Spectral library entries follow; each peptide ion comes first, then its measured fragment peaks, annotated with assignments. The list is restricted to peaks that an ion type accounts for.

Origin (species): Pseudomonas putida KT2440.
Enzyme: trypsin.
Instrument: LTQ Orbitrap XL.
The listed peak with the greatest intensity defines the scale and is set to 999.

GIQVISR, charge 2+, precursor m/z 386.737
72.08: I = 240 <imm(V)>
84.04: I = 65 <imm(Q-NH3)>
86.10: I = 432 <imm(L/I)>
101.07: I = 307 <imm(Q)>
143.12: I = 999 <a2+>
171.11: I = 187 <b2+>
175.12: I = 234 <y1+>
262.15: I = 114 <y2+>
292.68: I = 335 <y5-H2O++>
375.24: I = 174 <y3+>
474.30: I = 258 <y4+>
585.34: I = 63 <y5-NH3+>
602.36: I = 352 <y5+>
Confidence: confident, 99%